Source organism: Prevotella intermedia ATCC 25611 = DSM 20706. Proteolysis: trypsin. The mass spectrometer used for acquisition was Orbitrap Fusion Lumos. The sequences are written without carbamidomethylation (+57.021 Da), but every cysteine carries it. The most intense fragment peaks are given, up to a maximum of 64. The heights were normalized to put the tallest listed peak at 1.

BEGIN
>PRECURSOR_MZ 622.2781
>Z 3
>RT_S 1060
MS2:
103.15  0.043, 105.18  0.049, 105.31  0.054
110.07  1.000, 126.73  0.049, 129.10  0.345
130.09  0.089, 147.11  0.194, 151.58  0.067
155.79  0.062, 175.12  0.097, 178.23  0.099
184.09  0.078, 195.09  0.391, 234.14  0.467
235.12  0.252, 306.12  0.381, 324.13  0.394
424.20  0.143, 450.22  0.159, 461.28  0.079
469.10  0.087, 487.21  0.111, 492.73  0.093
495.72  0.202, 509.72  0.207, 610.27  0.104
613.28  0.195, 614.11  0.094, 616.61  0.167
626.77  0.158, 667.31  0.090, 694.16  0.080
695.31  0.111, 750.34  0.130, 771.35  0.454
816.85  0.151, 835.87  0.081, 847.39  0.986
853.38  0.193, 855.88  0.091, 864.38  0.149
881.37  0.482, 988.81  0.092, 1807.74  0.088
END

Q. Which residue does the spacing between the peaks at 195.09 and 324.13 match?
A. With a residue mass of 129.04, glutamate (E) matches the gap of 129.04.

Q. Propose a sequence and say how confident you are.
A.
  HGEPSSTNAHPHYSESK (high, 99%)

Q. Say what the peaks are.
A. 110.07: imm. H; 129.10: y1-H2O; 130.09: y1-NH3; 147.11: y1; 195.09: b2; 234.14: y2; 235.12: internal HP; 306.12: b3-H2O; 324.13: b3; 424.20: y7++; 450.22: y4; 487.21: internal PSSTN; 492.73: y8++; 509.72: b10++; 613.28: y5; 616.61: parent-NH3+++; 626.77: b12++; 750.34: y6; 771.35: y14++; 835.87: y15++; 847.39: y7; 853.38: a9; 855.88: y16-NH3++; 864.38: y16++; 881.37: b9

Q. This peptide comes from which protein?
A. Glutamine--fructose-6-phosphate aminotransferase [isomerizing] (glmS, A0A1P8JKJ2), residues 79 to 95.

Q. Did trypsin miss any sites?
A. It has none.

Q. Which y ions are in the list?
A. y1, y2, y4, y5, y6, y7, y8, y14, y15 and y16.

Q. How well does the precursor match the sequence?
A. The m/z should be 622.2785 in theory, so the error is -0.6 ppm.